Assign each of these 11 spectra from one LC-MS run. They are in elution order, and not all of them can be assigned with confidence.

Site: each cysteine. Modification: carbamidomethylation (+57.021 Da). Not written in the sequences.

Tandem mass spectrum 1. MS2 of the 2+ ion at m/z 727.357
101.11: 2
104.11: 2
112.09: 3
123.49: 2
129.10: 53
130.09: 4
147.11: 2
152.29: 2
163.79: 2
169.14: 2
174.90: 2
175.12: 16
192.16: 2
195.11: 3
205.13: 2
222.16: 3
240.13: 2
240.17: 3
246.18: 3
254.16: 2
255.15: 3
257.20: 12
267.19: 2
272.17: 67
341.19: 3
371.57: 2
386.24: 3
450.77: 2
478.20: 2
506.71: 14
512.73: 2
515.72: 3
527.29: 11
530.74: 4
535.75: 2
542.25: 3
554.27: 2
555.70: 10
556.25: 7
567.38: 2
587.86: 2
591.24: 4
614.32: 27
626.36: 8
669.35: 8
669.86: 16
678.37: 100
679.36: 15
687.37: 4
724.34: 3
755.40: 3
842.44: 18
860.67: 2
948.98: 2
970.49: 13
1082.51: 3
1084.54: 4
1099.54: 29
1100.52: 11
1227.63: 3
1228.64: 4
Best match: KKEQSEVSVS[Phospho]PR
ID confidence: good, 95%
Elemental formula: C57H101N18O24P
Source protein: Arginine/serine-rich coiled-coil protein 2 (RSRC2, Q7L4I2)
Organism: Homo sapiens
Explained peaks: [(101.11, "a1+"), (112.09, "Imm-R-NH3"), (175.12, "y1+"), (240.17, "b2-NH3+"), (254.16, "y2-H2O+"), (255.15, "y2-NH3+"), (257.20, "b2+"), (272.17, "y2+"), (341.19, "y3-H3PO4+"), (386.24, "b3+"), (527.29, "y5-H3PO4+"), (614.32, "y11-H3PO4++"), (626.36, "y6-H3PO4+"), (678.37, "parent-H3PO4++"), (724.34, "y6+"), (755.40, "y7-H3PO4+"), (842.44, "y8-H3PO4+"), (970.49, "y9-H3PO4+"), (1099.54, "y10-H3PO4+"), (1227.63, "y11-H3PO4+"), (1228.64, "y11-H3PO4+ 13C")]

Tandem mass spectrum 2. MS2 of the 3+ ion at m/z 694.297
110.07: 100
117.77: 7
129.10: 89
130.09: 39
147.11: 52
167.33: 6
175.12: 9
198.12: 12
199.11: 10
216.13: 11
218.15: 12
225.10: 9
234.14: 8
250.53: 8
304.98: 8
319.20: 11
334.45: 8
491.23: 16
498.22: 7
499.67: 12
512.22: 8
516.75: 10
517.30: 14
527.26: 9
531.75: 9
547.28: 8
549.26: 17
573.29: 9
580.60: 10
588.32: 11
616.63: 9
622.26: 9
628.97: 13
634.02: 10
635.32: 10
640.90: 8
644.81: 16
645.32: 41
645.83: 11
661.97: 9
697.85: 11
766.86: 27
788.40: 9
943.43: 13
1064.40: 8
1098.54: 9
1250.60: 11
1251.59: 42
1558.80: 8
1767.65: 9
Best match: KSHS[Phospho]S[Phospho]PSLHQDEAPTTAK
ID confidence: fair, 75%
Other candidates: KS[Phospho]HSS[Phospho]PSLHQDEAPTTAK - speculative, 10%; KSHSS[Phospho]PS[Phospho]LHQDEAPTTAK - speculative, 5%
The site of the modification is ambiguous.
Source protein: PH and SEC7 domain-containing protein 4 (PSD4, Q8NDX1)
Organism: Homo sapiens
Explained peaks for the leading candidate: [(110.07, "Imm-H"), (129.10, "y1-H2O+"), (130.09, "y1-NH3+"), (147.11, "y1+"), (198.12, "b2-H2O+"), (199.11, "b2-NH3+"), (216.13, "b2+"), (218.15, "y2+"), (319.20, "y3+"), (512.22, "b9-H3PO4++"), (517.30, "y5+"), (549.26, "y10++"), (697.85, "y13++"), (943.43, "y9-NH3+")]

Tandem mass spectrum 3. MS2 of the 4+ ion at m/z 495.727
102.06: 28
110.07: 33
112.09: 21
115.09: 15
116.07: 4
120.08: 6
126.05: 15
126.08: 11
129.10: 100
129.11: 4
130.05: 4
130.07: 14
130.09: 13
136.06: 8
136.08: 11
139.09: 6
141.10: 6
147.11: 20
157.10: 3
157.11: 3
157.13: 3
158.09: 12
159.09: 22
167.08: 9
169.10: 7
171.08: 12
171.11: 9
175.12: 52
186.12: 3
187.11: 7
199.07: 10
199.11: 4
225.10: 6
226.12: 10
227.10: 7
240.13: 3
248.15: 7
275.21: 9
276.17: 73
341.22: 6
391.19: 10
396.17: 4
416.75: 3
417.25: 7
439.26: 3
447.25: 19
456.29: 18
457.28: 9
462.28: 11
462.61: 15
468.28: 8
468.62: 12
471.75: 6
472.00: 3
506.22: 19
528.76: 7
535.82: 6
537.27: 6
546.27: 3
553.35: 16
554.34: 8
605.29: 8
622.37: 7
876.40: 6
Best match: KKDSVES[Phospho]HPTWVDDTR
ID confidence: tentative, 45%
Other candidates: KKDSVESHPT[Phospho]WVDDTR - speculative, 25%; KKDS[Phospho]VESHPTWVDDTR - speculative, 15%
The site of the modification is ambiguous.
Source protein: Early estrogen-induced gene 1 protein (EEIG1, Q5T9C2)
Organism: Homo sapiens
Explained peaks for the leading candidate: [(102.06, "Imm-E"), (110.07, "Imm-H"), (112.09, "Imm-R-NH3"), (129.10, "b2++"), (129.11, "Imm-R"), (157.11, "y1-H2O+"), (158.09, "y1-NH3+"), (159.09, "Imm-W"), (169.10, "internal SV-H2O"), (171.11, "internal PT-CO"), (175.12, "y1+"), (187.11, "internal SV"), (199.11, "internal PT"), (276.17, "y2+"), (391.19, "y3+"), (506.22, "y4+"), (546.27, "b10-H3PO4++"), (605.29, "y5+")]

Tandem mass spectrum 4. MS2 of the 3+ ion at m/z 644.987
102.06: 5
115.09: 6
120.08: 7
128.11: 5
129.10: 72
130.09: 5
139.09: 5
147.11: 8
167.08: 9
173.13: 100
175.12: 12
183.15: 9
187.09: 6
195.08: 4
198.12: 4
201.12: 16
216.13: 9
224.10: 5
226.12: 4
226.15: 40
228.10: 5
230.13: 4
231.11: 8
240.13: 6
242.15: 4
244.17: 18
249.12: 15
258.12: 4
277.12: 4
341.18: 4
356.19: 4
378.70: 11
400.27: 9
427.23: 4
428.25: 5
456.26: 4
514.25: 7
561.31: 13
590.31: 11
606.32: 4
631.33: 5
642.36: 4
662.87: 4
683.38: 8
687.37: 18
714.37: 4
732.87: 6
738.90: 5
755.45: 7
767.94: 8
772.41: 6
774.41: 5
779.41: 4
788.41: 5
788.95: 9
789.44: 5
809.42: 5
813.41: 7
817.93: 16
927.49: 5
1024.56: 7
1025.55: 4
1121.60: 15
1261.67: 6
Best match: SISASKAS[Phospho]PPGDLQNPKR
ID confidence: firm, 98%
Elemental formula: C78H134N25O30P
Source protein: DNA fragmentation factor subunit alpha (DFFA, O00273)
Organism: Homo sapiens
Explained peaks: [(173.13, "a2+"), (175.12, "y1+"), (201.12, "b2+"), (341.18, "b4-H2O+"), (356.19, "internal LQN"), (400.27, "y3+"), (427.23, "y7-NH3++"), (561.31, "y10++"), (631.33, "y12-H3PO4++"), (642.36, "y5+"), (714.37, "b8-H3PO4+"), (738.90, "y14-H3PO4++"), (755.45, "y6+"), (774.41, "y15-H3PO4++"), (817.93, "y16-H3PO4++"), (927.49, "y8+"), (1024.56, "y9+"), (1121.60, "y10+"), (1261.67, "y12-H3PO4+")]

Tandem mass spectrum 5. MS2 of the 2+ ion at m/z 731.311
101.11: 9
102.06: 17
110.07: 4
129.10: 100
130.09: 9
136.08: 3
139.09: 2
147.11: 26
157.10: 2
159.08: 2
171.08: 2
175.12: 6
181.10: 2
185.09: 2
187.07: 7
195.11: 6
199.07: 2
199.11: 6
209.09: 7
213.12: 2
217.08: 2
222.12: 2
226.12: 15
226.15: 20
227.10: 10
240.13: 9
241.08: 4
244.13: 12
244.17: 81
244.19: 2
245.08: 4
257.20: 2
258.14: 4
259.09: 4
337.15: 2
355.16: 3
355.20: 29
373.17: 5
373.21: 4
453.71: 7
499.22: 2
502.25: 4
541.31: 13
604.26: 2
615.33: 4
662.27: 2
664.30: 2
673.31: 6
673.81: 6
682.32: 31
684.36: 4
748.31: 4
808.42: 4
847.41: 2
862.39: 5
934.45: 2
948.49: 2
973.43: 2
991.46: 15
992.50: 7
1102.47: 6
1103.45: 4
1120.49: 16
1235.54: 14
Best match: KDEGSYS[Phospho]LEEPK
ID confidence: fair, 70%
Other candidates: KDEGS[Phospho]YSLEEPK - speculative, 25%
The site of the modification is ambiguous.
Source protein: Syndecan-1 (SDC1, P18827)
Organism: Homo sapiens
Explained peaks for the leading candidate: [(101.11, "a1+"), (102.06, "Imm-E"), (129.10, "y1-H2O+"), (130.09, "y1-NH3+"), (136.08, "Imm-Y"), (147.11, "y1+"), (159.08, "internal EG-CO"), (187.07, "internal EG"), (217.08, "internal DE-CO"), (226.12, "b2-H2O+"), (226.15, "y2-H2O+"), (227.10, "b2-NH3+"), (241.08, "internal EE-H2O"), (244.13, "b2+"), (244.17, "y2+"), (245.08, "internal DE"), (259.09, "internal EE"), (355.16, "b3-H2O+"), (355.20, "y3-H2O+"), (373.17, "b3+"), (373.21, "y3+"), (499.22, "b5-H2O+"), (502.25, "y4+"), (615.33, "y5+"), (662.27, "b6-H2O+"), (682.32, "parent-H3PO4++"), (684.36, "y6-H3PO4+"), (862.39, "b8-H3PO4+"), (934.45, "y8-H3PO4+"), (991.46, "y9-H3PO4+"), (1120.49, "b10-H3PO4+"), (1235.54, "y11-H3PO4+")]

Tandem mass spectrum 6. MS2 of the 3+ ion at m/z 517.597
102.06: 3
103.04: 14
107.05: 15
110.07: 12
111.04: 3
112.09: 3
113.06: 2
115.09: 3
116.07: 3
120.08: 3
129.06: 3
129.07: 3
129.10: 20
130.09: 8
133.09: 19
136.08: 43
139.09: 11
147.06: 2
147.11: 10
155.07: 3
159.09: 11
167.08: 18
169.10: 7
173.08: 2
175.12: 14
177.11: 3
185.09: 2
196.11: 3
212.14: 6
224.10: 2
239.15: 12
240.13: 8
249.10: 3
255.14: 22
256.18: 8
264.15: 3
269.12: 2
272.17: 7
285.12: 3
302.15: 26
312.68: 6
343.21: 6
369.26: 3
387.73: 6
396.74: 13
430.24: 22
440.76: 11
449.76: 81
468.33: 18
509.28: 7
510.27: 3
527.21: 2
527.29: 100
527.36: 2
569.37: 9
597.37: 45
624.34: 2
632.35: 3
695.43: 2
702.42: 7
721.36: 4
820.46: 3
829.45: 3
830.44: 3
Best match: VRIVEYS[Phospho]PPSAPR
ID confidence: firm, 99%
Elemental formula: C66H108N19O22P
Source protein: Bromodomain-containing protein 1 (BRD1, O95696)
Organism: Homo sapiens
Explained peaks: [(102.06, "Imm-E"), (112.09, "Imm-R-NH3"), (120.08, "b2-NH3++"), (136.08, "Imm-Y"), (167.08, "internal PS-H2O"), (169.10, "internal AP"), (175.12, "y1+"), (185.09, "internal PS"), (239.15, "b2-NH3+"), (255.14, "y2-NH3+"), (256.18, "b2+"), (264.15, "y5++"), (272.17, "y2+"), (312.68, "y6++"), (343.21, "y3+"), (369.26, "b3+"), (430.24, "y4+"), (468.33, "b4+"), (509.28, "y5-H2O+"), (510.27, "y5-NH3+"), (527.29, "y5+"), (569.37, "a5+"), (597.37, "b5+"), (624.34, "y6+"), (829.45, "b7-H3PO4+")]

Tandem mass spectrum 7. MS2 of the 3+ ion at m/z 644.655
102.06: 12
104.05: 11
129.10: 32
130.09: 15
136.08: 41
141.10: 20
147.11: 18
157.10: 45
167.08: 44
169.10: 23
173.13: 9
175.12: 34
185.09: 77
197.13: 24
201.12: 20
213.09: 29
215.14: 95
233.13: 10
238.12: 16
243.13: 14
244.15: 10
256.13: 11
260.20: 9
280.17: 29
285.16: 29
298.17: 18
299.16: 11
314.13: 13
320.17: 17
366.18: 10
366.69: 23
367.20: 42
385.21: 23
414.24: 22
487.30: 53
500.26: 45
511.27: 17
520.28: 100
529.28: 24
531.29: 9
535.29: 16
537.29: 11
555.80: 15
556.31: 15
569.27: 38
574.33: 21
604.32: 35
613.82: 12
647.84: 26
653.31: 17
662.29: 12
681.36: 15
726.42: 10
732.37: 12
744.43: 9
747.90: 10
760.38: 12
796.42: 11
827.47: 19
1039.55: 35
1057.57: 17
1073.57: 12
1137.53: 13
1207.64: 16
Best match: ELPSLSPAPDT[Phospho]GLSPSKR
ID confidence: fair, 80%
Other candidates: ELPSLSPAPDTGLS[Phospho]PSKR - speculative, 15%
The site of the modification is ambiguous.
Source protein: Phosphatidylinositol 4-kinase beta (PI4KB, Q9UBF8)
Organism: Homo sapiens
Explained peaks for the leading candidate: [(102.06, "a1+"), (141.10, "internal PA-CO"), (157.10, "internal PS-CO"), (167.08, "internal PS-H2O"), (169.10, "internal PA"), (173.13, "internal SL-CO"), (175.12, "y1+"), (185.09, "internal PS"), (201.12, "internal SL"), (213.09, "internal PD"), (215.14, "a2+"), (238.12, "internal SPA-H2O"), (243.13, "b2+"), (244.15, "y4++"), (256.13, "internal SPA"), (280.17, "internal LPS-H2O"), (298.17, "internal LPS"), (385.21, "internal PSLS"), (414.24, "y8-H3PO4++"), (487.30, "y4+"), (520.28, "y10-H3PO4++"), (555.80, "y11-H3PO4++"), (556.31, "y5-H2O+"), (569.27, "y10++"), (574.33, "y5+"), (604.32, "y12-H3PO4++"), (647.84, "y13-H3PO4++"), (653.31, "y12++"), (726.42, "y7-H2O+"), (744.43, "y7+"), (747.90, "y15-H3PO4++"), (796.42, "y16-H3PO4++"), (827.47, "y8-H3PO4+"), (1039.55, "y10-H3PO4+"), (1137.53, "y10+"), (1207.64, "y12-H3PO4+")]

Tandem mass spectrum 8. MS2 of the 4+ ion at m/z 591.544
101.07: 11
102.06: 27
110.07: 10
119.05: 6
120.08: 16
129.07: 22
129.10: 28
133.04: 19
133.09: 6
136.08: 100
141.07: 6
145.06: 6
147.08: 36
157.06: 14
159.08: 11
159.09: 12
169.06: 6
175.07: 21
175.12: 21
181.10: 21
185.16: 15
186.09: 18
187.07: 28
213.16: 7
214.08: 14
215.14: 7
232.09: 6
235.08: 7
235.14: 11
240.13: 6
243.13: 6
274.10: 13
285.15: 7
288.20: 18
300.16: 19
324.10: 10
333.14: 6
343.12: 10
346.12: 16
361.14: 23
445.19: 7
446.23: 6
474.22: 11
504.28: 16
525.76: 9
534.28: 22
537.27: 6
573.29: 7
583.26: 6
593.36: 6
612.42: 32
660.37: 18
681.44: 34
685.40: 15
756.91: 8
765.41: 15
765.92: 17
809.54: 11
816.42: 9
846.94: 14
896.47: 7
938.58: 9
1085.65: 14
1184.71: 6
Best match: SSGEIVYCGQVFEKS[Phospho]PLRVK
ID confidence: firm, 99%
Elemental formula: C101H164N27O34PS
Source protein: Large ribosomal subunit protein eL20 (RPL18A, Q02543)
Organism: Homo sapiens
Explained peaks: [(101.07, "Imm-Q"), (102.06, "Imm-E"), (120.08, "Imm-F"), (129.10, "y1-H2O+"), (133.04, "Imm-C(cam)"), (136.08, "Imm-Y"), (145.06, "internal SG"), (147.08, "a2+"), (157.06, "b2-H2O+"), (159.08, "internal GE-CO"), (169.06, "internal GE-H2O"), (175.07, "b2+"), (185.16, "internal IV-CO"), (186.09, "internal GQ"), (187.07, "internal GE"), (213.16, "internal IV"), (214.08, "b3-H2O+"), (215.14, "internal EI-CO"), (232.09, "b3+"), (243.13, "internal EI"), (274.10, "internal SGE"), (285.15, "internal GQV"), (300.16, "internal GEI"), (324.10, "internal YC"), (333.14, "a4+"), (343.12, "b4-H2O+"), (346.12, "internal CGQ"), (361.14, "b4+"), (445.19, "internal CGQV"), (446.23, "a5+"), (474.22, "b5+"), (504.28, "internal VFEK"), (573.29, "b6+"), (612.42, "y5+"), (681.44, "y6-H3PO4+"), (685.40, "y12-H3PO4++"), (765.41, "y13-H3PO4++"), (765.92, "y13-H3PO4++ 13C"), (809.54, "y7-H3PO4+"), (846.94, "y14-H3PO4++"), (938.58, "y8-H3PO4+"), (1085.65, "y9-H3PO4+"), (1184.71, "y10-H3PO4+")]

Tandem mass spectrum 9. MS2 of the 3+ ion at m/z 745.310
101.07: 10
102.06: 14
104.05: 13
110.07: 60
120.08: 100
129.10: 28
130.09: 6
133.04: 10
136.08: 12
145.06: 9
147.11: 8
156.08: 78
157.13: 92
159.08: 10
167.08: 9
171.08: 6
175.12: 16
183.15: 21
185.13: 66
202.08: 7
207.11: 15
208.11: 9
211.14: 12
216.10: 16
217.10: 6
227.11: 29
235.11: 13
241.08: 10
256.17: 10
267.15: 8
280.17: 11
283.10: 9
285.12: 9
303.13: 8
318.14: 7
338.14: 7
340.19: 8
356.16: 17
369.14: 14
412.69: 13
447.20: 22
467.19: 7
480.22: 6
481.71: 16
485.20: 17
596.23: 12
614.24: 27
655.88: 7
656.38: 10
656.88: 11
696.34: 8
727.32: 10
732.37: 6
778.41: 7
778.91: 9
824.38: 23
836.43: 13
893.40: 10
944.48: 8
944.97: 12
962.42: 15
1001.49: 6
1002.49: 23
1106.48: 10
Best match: ALASNTSFFSGCS[Phospho]PIEEEAH
ID confidence: good, 90%
Elemental formula: C92H137N24O37PS
Explained peaks: [(102.06, "Imm-E"), (110.07, "Imm-H"), (120.08, "Imm-F"), (133.04, "Imm-C(cam)"), (145.06, "internal SG"), (156.08, "y1+"), (157.13, "a2+"), (159.08, "internal AS"), (183.15, "internal PI-CO"), (185.13, "b2+"), (202.08, "internal SN"), (207.11, "internal SF-CO"), (211.14, "internal PI"), (216.10, "internal NT"), (217.10, "internal SF-H2O"), (227.11, "y2+"), (235.11, "internal SF"), (256.17, "b3+"), (285.12, "internal SNT-H2O"), (303.13, "internal SNT"), (338.14, "y3-H2O+"), (340.19, "internal PIE"), (356.16, "y3+"), (412.69, "y7++"), (447.20, "y8-H3PO4++"), (467.19, "y4-H2O+"), (485.20, "y4+"), (596.23, "y5-H2O+"), (614.24, "y5+"), (727.32, "y6+"), (824.38, "y7+"), (893.40, "y8-H3PO4+")]

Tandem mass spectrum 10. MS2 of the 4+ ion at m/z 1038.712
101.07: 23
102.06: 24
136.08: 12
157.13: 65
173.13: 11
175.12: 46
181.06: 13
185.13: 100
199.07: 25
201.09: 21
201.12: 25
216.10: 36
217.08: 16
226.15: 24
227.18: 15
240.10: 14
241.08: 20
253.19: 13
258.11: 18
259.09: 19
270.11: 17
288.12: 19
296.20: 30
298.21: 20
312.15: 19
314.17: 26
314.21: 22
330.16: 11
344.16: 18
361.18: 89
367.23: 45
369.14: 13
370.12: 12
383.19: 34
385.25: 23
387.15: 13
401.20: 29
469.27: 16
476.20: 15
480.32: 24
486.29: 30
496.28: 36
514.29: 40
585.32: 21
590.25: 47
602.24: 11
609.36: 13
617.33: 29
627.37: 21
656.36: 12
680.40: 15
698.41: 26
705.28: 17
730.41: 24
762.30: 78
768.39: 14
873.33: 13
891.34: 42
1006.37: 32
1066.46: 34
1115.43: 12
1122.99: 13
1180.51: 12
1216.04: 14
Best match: LAESLLALSQQEELADLPKDYLLS[Phospho]ES[Phospho]EDEGDNDGER
ID confidence: tentative, 40%
Other candidates: LAESLLALS[Phospho]QQEELADLPKDYLLSES[Phospho]EDEGDNDGER - speculative, 15%; LAESLLALS[Phospho]QQEELADLPKDYLLS[Phospho]ESEDEGDNDGER - speculative, 15%; LAESLLALSQQEELADLPKDY[Phospho]LLS[Phospho]ESEDEGDNDGER - speculative, 10%
The site of the modification is ambiguous.
Explained peaks for the leading candidate: [(101.07, "Imm-Q"), (102.06, "Imm-E"), (136.08, "Imm-Y"), (157.13, "a2+"), (173.13, "internal SL-CO"), (175.12, "y1+"), (185.13, "b2+"), (199.07, "internal ES-H2O"), (201.09, "internal AE"), (201.12, "internal SL"), (216.10, "internal SQ"), (217.08, "internal ES"), (226.15, "internal PK"), (227.18, "internal LL"), (240.10, "internal QE-H2O"), (241.08, "internal EE-H2O"), (258.11, "internal QE"), (259.09, "internal EE"), (270.11, "internal AES-H2O"), (288.12, "internal AES"), (296.20, "internal SLL-H2O"), (298.21, "internal LLA"), (312.15, "internal ESL-H2O"), (314.17, "b3+"), (314.21, "internal SLL"), (330.16, "internal ESL"), (344.16, "y3-NH3+"), (361.18, "y3+"), (369.14, "internal QEE-H2O"), (383.19, "b4-H2O+"), (385.25, "internal SLLA"), (387.15, "internal QEE"), (401.20, "b4+"), (486.29, "a5+"), (496.28, "b5-H2O+"), (514.29, "b5+"), (590.25, "y5+"), (609.36, "b6-H2O+"), (617.33, "internal PKDYL"), (627.37, "b6+"), (680.40, "b7-H2O+"), (698.41, "b7+"), (705.28, "y6+"), (730.41, "internal PKDYLL"), (762.30, "y7+"), (873.33, "y8-H2O+"), (891.34, "y8+"), (1006.37, "y9+")]

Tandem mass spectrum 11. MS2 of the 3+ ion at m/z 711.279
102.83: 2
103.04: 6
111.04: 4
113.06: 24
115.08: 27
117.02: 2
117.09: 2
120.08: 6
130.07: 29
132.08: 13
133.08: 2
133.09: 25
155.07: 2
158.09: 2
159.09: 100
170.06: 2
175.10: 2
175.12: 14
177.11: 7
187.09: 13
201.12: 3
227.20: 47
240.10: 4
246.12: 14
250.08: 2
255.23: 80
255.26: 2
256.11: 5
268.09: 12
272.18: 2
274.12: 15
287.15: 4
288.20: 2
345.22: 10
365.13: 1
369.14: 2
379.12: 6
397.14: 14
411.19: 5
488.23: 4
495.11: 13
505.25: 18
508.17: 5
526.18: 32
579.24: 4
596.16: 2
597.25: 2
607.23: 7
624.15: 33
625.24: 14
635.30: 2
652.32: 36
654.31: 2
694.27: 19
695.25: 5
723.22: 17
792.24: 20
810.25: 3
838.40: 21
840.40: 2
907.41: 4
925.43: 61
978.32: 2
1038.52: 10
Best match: [Acetyl]-S[Phospho]SS[Phospho]EEVSWISWFCGLR
ID confidence: speculative, 35%
Other candidates: [Acetyl]-SS[Phospho]S[Phospho]EEVSWISWFCGLR - speculative, 30%; [Acetyl]-S[Phospho]S[Phospho]SEEVSWISWFCGLR - speculative, 30%
The site of the modification is ambiguous.
Source protein: Casein kinase II subunit beta (CSNK2B, P67870)
Organism: Homo sapiens
Explained peaks for the leading candidate: [(120.08, "Imm-F"), (158.09, "y1-NH3+"), (159.09, "Imm-W"), (175.12, "y1+"), (201.12, "internal IS"), (246.12, "internal SW-CO"), (256.11, "internal SW-H2O"), (274.12, "internal SW"), (288.20, "y2+"), (345.22, "y3+"), (365.13, "internal FCG"), (411.19, "y6-NH3++"), (488.23, "y4-NH3+"), (495.11, "b4-H3PO4+"), (505.25, "y4+"), (624.15, "b5-H3PO4+"), (635.30, "y5-NH3+"), (652.32, "y5+"), (723.22, "b6-H3PO4+"), (810.25, "b7-H3PO4+"), (838.40, "y6+"), (925.43, "y7+"), (1038.52, "y8+")]

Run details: Species: Homo sapiens. Phosphoproteomics of human multiple myeloma cell lines to study RAS-related signaling. Here two lines, MM.1S and AMO-1, are profiled in three biological replicates each, label-free. Sample conditions: health: multiple myeloma; strain: AMO-1; extract: phosphopeptide enrichment (Fe3+-IMAC). Digestion protease: trypsin. How were the spectra acquired? On Q Exactive Plus, using HCD.